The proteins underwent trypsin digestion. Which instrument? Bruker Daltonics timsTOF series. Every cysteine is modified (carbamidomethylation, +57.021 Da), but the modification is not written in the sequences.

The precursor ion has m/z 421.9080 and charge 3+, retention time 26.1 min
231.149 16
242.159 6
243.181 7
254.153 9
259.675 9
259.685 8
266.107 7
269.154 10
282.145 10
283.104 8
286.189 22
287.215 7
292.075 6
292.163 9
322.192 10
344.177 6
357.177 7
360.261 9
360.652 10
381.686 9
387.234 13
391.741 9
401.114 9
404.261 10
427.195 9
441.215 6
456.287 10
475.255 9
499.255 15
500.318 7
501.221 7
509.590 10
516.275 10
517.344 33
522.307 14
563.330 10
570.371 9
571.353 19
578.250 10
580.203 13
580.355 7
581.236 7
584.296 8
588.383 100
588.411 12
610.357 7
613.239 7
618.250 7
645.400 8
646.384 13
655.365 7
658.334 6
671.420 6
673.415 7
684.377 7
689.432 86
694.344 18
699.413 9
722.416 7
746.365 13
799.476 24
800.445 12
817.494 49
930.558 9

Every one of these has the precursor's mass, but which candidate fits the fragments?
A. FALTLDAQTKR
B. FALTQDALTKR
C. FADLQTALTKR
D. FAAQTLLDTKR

C

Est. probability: 99%
Fragment ions: 588.38 [y(5)], 689.43 [y(6)], 817.49 [y(7)], 517.34 [y(4)], 799.48 [y(7)-H2O], 286.19 [y(2)-NH3], 571.35 [y(5)-NH3], 387.23 [y(3)-NH3], 404.26 [y(3)], 930.56 [y(8)], 570.37 [y(5)-H2O], 500.32 [y(4)-NH3], 357.18 [internal-DLQ], 671.42 [y(6)-H2O]